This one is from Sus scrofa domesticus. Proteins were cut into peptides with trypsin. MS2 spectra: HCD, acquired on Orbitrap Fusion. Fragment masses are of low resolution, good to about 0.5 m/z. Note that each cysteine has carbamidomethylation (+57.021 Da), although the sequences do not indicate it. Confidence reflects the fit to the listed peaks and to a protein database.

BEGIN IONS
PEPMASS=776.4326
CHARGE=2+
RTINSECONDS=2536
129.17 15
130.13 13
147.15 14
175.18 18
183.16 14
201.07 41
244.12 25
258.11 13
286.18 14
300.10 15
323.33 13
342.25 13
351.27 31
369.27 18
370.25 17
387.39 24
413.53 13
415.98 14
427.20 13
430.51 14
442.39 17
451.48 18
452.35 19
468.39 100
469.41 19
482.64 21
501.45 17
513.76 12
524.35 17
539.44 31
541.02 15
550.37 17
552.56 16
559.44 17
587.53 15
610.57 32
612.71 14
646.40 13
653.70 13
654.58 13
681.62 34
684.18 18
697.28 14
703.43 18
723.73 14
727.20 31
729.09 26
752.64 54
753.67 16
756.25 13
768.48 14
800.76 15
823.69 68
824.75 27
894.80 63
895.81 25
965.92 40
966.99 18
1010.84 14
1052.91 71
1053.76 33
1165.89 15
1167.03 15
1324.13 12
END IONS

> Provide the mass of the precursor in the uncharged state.
From (m/z − 1.00728) × 2 we get 1550.851 Da.

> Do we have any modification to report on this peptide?
No modifications to list.

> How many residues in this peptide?
Residue count: 17.

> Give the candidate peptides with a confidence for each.
EVASLSAAAAAAAPPVR
Confidence: 0.99

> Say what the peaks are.
175.18 is y1, 468.39 is y4, 539.44 is y5, 610.57 is y6, 681.62 is y7, 752.64 is y8, 823.69 is y9, 894.80 is y10, 965.92 is y11, 1052.91 is y12, 1165.89 is y13, 1324.13 is y15, 300.10 is b3, 387.39 is b4, 587.53 is b6, 800.76 is b9, 451.48 is y4-NH3, 369.27 is b4-H2O, 482.64 is b5-H2O, 201.07 is a2, 559.44 is a6, 469.41 is y4 M+1, 753.67 is y8 M+1, 824.75 is y9 M+1, 895.81 is y10 M+1, 966.99 is y11 M+1, 1053.76 is y12 M+1

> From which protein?
Protein diaphanous homolog 1 (A0A8D1F640), residues 552 to 568 (shared; other genes: 23).

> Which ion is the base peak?
m/z 468.39 is y4: the last 4 residues (PPVR), charge 1+.

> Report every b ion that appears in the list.
b3, b4, b6 and b9.